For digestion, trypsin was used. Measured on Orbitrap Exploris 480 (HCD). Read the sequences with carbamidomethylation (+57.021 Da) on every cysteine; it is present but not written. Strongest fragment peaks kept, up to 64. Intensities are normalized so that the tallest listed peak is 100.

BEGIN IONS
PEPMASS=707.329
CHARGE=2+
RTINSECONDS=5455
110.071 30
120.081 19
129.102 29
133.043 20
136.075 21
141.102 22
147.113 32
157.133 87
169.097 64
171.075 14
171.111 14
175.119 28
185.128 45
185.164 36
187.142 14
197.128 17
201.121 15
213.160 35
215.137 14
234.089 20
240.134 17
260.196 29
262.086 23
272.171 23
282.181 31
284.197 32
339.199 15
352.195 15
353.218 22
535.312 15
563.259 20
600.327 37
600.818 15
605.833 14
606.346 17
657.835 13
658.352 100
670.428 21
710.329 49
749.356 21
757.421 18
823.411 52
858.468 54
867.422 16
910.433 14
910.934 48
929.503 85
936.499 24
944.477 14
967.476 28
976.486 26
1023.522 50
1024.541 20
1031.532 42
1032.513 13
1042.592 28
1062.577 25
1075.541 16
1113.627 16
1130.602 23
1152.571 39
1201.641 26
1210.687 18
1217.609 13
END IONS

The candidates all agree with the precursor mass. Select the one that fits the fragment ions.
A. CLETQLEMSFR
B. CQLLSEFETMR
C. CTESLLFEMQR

Chosen: C (CTESLLFEMQR). Compare the matched b and y ions: 2 for A, 1 for B and 8 for C.

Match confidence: very strong
Annotated peaks: {"immonium F": 120.081, "a1": 133.043, "y1": 175.119, "a2": 234.089, "b2": 262.086, "y4": 563.259, "y5": 710.329, "y6": 823.411, "y7": 936.499, "y8": 1023.522, "y9": 1152.571}
Likely co-fragmented peptide: AMPAIATVPESIGR (2+), giving y6 658.352, y7 757.421, y8 858.468, y9 929.503, y10 1042.592, y11 1113.627